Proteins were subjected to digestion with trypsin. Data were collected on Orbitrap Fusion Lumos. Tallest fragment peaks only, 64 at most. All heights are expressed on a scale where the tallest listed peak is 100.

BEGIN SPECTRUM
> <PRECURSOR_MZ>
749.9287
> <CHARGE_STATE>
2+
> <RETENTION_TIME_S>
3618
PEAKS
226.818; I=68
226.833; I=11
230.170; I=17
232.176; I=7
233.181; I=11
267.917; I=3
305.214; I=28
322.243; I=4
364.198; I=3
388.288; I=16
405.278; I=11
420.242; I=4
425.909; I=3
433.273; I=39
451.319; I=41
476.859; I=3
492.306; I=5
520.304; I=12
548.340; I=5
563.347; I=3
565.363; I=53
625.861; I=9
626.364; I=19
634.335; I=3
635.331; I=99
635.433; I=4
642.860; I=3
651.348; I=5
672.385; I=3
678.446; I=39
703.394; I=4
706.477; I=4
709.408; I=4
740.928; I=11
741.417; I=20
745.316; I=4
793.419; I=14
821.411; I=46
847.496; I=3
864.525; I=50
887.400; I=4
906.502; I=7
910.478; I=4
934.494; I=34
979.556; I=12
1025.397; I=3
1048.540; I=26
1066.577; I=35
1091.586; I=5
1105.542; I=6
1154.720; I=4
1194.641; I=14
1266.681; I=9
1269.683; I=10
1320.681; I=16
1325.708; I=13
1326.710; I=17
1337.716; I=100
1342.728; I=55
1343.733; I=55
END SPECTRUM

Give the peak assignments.
635.331  b3
565.363  y2
864.525  y4
821.411  b4
451.319  y1
433.273  b1
678.446  y3
1066.577  y6
934.494  b5
305.214  intact tag
1048.540  b6
741.417  precursor-NH3++
793.419  a4
520.304  b2
979.556  y5
405.278  a1
740.928  precursor-H2O++
906.502  a5
548.340  y2-NH3
492.306  a2
847.496  y4-NH3

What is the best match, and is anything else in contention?
(+304.21)-QSDWLNK(+304.21) (prob. 99%)

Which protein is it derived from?
Lipoprotein (Bd1037, Q6MP30), residues 52 to 58.

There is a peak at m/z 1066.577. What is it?
m/z 1066.577 is y6: the last 6 residues (SDWLNK), charge 1+.

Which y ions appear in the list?
y1, y2, y3, y4, y5 and y6.

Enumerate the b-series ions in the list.
b1, b2, b3, b4, b5 and b6.